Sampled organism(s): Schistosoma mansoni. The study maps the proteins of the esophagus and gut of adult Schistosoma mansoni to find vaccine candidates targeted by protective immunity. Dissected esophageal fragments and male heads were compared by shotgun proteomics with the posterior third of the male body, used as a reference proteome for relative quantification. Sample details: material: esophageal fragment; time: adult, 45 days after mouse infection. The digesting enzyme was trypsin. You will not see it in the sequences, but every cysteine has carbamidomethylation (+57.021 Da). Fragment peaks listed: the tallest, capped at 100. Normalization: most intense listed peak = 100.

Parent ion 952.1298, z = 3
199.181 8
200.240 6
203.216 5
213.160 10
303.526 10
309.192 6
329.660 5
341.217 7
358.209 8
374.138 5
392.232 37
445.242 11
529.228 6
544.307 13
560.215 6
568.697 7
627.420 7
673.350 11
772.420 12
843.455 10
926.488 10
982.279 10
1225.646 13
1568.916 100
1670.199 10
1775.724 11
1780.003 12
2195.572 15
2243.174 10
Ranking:
1. LINLDADM(ox)FSQMAVDALM(ox)AVEVSGGPK, probability 0.35
2. LINLDADMFSQM(ox)AVDALM(ox)AVEVSGGPK, probability 0.35
3. LINLDADM(ox)FSQM(ox)AVDALMAVEVSGGPK, probability 0.20
Same sequence; the site is what is uncertain.
Peak assignments for the leading candidate:
199.181  a2
341.217  b3
358.209  y4
445.242  y5
544.307  y6
673.350  y7
772.420  y8
843.455  y9
926.488  y10-CH4SO
1225.646  y13-CH4SO